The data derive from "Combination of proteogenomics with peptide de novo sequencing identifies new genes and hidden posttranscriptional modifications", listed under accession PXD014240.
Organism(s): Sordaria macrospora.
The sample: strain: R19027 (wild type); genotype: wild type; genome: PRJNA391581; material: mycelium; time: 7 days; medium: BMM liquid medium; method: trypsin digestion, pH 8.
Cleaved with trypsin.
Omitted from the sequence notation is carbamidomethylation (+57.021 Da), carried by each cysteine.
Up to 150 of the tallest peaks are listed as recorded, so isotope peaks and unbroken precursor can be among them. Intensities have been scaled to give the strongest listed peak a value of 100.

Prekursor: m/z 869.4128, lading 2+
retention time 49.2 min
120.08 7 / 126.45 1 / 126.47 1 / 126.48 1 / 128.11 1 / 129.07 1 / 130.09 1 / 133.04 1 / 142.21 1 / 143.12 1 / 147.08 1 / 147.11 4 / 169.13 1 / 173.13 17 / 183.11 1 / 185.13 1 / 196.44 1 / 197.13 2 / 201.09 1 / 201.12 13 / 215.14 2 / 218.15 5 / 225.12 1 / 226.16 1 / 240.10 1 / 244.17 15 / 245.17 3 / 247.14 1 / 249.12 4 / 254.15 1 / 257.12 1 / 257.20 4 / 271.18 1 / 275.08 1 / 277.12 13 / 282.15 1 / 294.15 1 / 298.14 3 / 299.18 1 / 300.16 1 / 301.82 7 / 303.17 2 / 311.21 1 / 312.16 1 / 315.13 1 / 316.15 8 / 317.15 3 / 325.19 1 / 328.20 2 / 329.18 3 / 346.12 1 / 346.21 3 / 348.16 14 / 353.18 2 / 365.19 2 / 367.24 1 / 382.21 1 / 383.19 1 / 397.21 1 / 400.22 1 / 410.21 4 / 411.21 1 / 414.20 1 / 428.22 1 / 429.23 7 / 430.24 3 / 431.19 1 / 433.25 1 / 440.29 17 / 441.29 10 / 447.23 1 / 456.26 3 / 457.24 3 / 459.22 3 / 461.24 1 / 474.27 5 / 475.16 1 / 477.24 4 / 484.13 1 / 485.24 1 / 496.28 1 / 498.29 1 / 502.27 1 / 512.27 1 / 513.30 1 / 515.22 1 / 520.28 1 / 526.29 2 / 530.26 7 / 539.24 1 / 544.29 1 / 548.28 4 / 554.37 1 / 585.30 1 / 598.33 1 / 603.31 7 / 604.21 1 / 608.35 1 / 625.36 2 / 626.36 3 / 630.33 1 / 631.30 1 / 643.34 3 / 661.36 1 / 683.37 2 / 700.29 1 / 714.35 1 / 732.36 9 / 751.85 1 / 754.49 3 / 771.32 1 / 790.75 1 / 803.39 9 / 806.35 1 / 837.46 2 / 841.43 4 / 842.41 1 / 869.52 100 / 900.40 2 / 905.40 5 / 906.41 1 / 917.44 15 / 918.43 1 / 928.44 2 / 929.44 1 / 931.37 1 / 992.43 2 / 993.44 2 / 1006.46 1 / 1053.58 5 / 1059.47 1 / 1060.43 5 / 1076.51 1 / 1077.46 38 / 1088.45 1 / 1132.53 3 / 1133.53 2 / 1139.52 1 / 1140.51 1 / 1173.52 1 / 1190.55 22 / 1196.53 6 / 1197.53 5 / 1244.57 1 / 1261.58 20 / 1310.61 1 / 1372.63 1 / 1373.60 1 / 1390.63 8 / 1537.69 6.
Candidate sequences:
- TVFEALCNAEEQQAK: 99%
Modified residues: only the fixed ones | Molecular formula: C73H116N20O27S | Theoretical neutral mass: 1736.8039 Da | Matched intensity: 49% | Backbone bonds with an ion: 13 of 14 | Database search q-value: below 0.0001 | Protein: Heterokaryon incompatibility domain-containing protein (SMACR_00042, A0A8S8ZG63) | Stretches of unproven order: T1-V2
Fragment ions: 120.08 (imm(F)); 130.09 (y1-NH3); 133.04 (imm(C(cam))); 147.11 (y1); 173.13 (a2); 183.11 (b2-H2O); 185.13 (int AL); 201.09 (int EA); 201.12 (b2); 218.15 (y2); 247.14 (int VF); 249.12 (int FE-CO); 257.12 (int QQ); 275.08 (int CN); 277.12 (int FE); 315.13 (int NAE); 328.20 (y3-H2O); 329.18 (y3-NH3); 346.21 (y3); 348.16 (int FEA); 447.23 (int VFEA); 456.26 (y4-H2O); 457.24 (y4-NH3); 459.22 (y8++); 461.24 (int FEAL); 474.27 (y4); 475.16 (int CNAE); 477.24 (b4); 520.28 (a5); 530.26 (b5-H2O); 539.24 (y9++); 548.28 (b5); 585.30 (y5-H2O); 603.31 (y5); 631.30 (y11++); 643.34 (b6-H2O); 661.36 (b6); 714.35 (y6-H2O); 732.36 (y6); 803.39 (y7); 900.40 (y8-NH3); 917.44 (y8); 1006.46 (b9); 1060.43 (y9-NH3); 1077.46 (y9); 1173.52 (y10-NH3); 1190.55 (y10); 1244.57 (y11-NH3); 1261.58 (y11); 1372.63 (y12-H2O); 1373.60 (y12-NH3); 1390.63 (y12); 1537.69 (y13)